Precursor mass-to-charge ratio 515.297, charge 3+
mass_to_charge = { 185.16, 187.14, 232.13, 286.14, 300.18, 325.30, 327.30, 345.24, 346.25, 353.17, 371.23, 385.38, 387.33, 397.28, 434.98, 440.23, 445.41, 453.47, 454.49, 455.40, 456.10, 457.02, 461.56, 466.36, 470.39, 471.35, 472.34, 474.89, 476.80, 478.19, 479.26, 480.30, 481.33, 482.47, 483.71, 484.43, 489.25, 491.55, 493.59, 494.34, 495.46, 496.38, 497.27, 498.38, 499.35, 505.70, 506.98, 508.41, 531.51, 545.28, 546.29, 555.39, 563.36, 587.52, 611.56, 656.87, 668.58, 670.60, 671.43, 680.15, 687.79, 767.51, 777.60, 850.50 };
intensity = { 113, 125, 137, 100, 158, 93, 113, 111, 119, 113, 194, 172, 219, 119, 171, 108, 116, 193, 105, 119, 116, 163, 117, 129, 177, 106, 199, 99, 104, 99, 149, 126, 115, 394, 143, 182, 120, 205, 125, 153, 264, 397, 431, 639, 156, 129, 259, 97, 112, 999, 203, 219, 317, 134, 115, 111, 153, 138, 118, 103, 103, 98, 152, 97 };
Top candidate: ADLALALVTLW[Dioxidation]LGR
Reliability: 0.90
Calculated mass: 1542.8770 Da
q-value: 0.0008
Fragment ions: {"b2": 187.14, "y2": 232.13, "b3": 300.18, "y3-H2O": 327.30, "y3": 345.24, "b4": 371.23, "b9++": 434.98, "b5-H2O": 466.36, "b10-H2O++": 482.47, "b5": 484.43, "b10++": 491.55, "y8++": 495.46, "y4-H2O": 545.28, "y4-H2O isotope": 546.29, "b6": 555.39, "y4": 563.36, "y10++": 587.52, "b8": 767.51, "y6": 777.60}

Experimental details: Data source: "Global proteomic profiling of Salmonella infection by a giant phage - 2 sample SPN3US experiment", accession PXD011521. Enzymatic digestion was performed using trypsin. Acquisition was done on LTQ Orbitrap Velos. Fragments were measured at unit resolution, so match them within 0.5 m/z.